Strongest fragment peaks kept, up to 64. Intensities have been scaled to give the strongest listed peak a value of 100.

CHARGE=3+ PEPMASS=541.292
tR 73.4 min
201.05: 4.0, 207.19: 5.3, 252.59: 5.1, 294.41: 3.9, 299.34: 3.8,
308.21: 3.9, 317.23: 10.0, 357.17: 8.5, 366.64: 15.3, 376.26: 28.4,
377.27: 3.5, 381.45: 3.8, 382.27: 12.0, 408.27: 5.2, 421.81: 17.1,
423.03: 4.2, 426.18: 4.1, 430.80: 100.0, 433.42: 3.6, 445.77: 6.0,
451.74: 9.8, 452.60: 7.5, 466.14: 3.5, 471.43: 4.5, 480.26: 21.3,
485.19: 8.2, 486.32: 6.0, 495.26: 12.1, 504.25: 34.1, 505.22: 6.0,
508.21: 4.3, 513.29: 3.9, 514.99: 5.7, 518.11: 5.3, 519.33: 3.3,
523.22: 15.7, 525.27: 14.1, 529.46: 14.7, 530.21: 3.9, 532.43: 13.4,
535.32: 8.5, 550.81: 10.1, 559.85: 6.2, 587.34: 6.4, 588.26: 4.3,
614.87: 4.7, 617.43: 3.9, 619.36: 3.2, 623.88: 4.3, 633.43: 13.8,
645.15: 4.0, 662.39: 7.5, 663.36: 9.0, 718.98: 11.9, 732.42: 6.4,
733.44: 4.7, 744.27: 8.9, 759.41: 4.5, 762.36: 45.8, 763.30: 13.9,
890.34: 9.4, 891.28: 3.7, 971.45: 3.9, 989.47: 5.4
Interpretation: EEYQLVQVEQK(tmt), probability 0.99
Modifications: a TMT 6/10/11-plex tag on K11; Chemical formula: C69[13C]4H117N16[15N]O24; Intensity explained: 59%; Cleavages seen: 6 of 10; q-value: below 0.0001; Protein: Nucleolar RNA helicase 2 (DDX21, Q9NR30); Location: 545-555; Measured neutral mass: 1620.854 Da; Order not shown by the fragments: E1-L5
Ion assignments:
201.05: 4.0 n/a, 207.19: 5.3 n/a, 252.59: 5.1 n/a, 294.41: 3.9 n/a, 299.34: 3.8 n/a,
308.21: 3.9 n/a, 317.23: 10.0 y(3)^2, 357.17: 8.5 n/a, 366.64: 15.3 y(4)^2, 376.26: 28.4 y(1),
377.27: 3.5 y(1) iso1, 381.45: 3.8 n/a, 382.27: 12.0 n/a, 408.27: 5.2 n/a, 421.81: 17.1 n/a,
423.03: 4.2 n/a, 426.18: 4.1 n/a, 430.80: 100.0 y(5)^2, 433.42: 3.6 n/a, 445.77: 6.0 b(7)^2,
451.74: 9.8 n/a, 452.60: 7.5 n/a, 466.14: 3.5 n/a, 471.43: 4.5 n/a, 480.26: 21.3 y(6)^2,
485.19: 8.2 n/a, 486.32: 6.0 n/a, 495.26: 12.1 b(8)^2, 504.25: 34.1 y(2), 505.22: 6.0 y(2) iso1,
508.21: 4.3 n/a, 513.29: 3.9 n/a, 514.99: 5.7 n/a, 518.11: 5.3 n/a, 519.33: 3.3 n/a,
523.22: 15.7 n/a, 525.27: 14.1 n/a, 529.46: 14.7 n/a, 530.21: 3.9 n/a, 532.43: 13.4 n/a,
535.32: 8.5 p-H2O^3, 550.81: 10.1 b(9)-H2O^2, 559.85: 6.2 b(9)^2, 587.34: 6.4 n/a, 588.26: 4.3 n/a,
614.87: 4.7 n/a, 617.43: 3.9 n/a, 619.36: 3.2 n/a, 623.88: 4.3 b(10)^2, 633.43: 13.8 y(3),
645.15: 4.0 n/a, 662.39: 7.5 n/a, 663.36: 9.0 b(5), 718.98: 11.9 n/a, 732.42: 6.4 y(4),
733.44: 4.7 n/a, 744.27: 8.9 b(6)-H2O, 759.41: 4.5 n/a, 762.36: 45.8 b(6), 763.30: 13.9 b(6) iso1,
890.34: 9.4 b(7), 891.28: 3.7 b(7) iso1, 971.45: 3.9 n/a, 989.47: 5.4 b(8)

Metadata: Biological source: Homo sapiens. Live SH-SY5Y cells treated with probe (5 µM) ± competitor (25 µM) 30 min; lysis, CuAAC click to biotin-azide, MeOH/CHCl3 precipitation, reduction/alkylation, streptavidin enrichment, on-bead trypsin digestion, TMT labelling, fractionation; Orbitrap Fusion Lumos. Sample details: strain: SH-SY5Y; material: cell lysate; extract: streptavidin enrichment of probe-labelled proteins. Digested with trypsin. Fragmentation was carried out by CID, with Orbitrap Fusion Lumos as the instrument. Fragments were measured at unit resolution, so match them within 0.5 m/z.